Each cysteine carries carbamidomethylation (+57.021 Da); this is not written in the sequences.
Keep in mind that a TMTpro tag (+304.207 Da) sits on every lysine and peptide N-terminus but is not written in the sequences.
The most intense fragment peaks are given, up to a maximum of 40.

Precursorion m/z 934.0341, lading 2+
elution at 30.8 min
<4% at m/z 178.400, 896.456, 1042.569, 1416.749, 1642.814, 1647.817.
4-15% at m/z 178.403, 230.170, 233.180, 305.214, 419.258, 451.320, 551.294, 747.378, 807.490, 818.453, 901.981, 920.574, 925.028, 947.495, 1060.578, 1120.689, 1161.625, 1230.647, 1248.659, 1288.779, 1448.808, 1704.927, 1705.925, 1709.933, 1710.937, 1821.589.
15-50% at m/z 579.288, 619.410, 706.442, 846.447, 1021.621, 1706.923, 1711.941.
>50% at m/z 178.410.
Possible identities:
- NCPAVTLTSPAK | 99%
Mods: only the fixed ones
Chemical formula: C69[13C]14H141N17[15N]4O24S
Calculated mass: 1866.0530 Da
Error: +0.3 ppm
Explained intensity: 53%
Bond coverage: 9 of 11
From protein: Transcription factor 20 (TCF20, Q9UGU0)
Organism: Homo sapiens
Order not fixed by the main ion series: P3-A4, P10-A11
Fragment assignments: 305.21 is cleaved tag | 419.26 is b1 | 451.32 is y1 | 551.29 is a2 | 579.29 is b2 | 619.41 is y3 | 706.44 is y4 | 747.38 is b4 | 807.49 is y5 | 818.45 is a5 | 846.45 is b5 | 920.57 is y6 | 925.03 is prec-H2O++ | 947.50 is b6 | 1021.62 is y7 | 1042.57 is b7-H2O | 1060.58 is b7 | 1120.69 is y8 | 1161.63 is b8 | 1230.65 is b9-H2O | 1248.66 is b9 | 1288.78 is y10 | 1416.75 is b11 | 1448.81 is y11

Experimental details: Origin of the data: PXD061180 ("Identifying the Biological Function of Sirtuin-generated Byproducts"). Derived from Homo sapiens. Protein cleavage by trypsin. Data were collected with HCD fragmentation on Orbitrap Fusion Lumos.